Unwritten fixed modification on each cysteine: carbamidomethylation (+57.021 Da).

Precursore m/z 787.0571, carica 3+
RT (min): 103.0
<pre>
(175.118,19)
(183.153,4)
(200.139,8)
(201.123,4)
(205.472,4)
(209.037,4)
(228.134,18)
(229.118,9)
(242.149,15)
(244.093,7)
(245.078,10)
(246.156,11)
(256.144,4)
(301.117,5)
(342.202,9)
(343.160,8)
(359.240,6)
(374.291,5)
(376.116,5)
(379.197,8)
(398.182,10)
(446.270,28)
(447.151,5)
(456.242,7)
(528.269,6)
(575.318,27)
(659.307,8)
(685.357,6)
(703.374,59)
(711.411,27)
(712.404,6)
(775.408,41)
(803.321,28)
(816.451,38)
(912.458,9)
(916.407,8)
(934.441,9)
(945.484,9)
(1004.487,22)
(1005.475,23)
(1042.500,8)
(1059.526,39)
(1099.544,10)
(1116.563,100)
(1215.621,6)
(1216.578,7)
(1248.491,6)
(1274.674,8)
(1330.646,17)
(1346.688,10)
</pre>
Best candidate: LQDEMADLLDVGNEIQESLAR
Estimated confidence: 99%
Could also be: none found
Calculated mass: 2358.1373 Da; Precursor mass error: +5.2 ppm; Intensity explained: 64%; Bonds covered: 15 of 20; Protein: Charged multivesicular body protein 5 (SMACR_06088, A0A8S8ZT05); Position in protein: 133-153; Precursor neutral mass: 2358.149 Da; Stretches of unproven order: L1-Q2, D3-D7
Fragment assignments:
y1	175.118
y2	246.156
y3	359.240
y4	446.270
y5	575.318
y6	703.374
y7	816.451
y8	945.484
y9	1059.526
y10	1116.563
y11	1215.621
y12	1330.646
b2	242.149
b7	803.321
b8	916.407
y6-H2O	685.357
y9-NH3	1042.500
y10-NH3	1099.544
int. SL	201.123
int. DL	229.118
int. QD	244.093
int. DE	245.078
int. DLL	342.202
int. DEM	376.116
int. DEMA	447.151

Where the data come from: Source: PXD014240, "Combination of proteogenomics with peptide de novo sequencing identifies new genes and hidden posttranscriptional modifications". The specimen is from Sordaria macrospora. Experimental condition: strain: R19027 (wild type); genotype: wild type; genome: PRJNA391581; material: mycelium; time: 7 days; medium: BMM liquid medium; method: trypsin digestion, pH 8. Proteolysis was carried out with trypsin.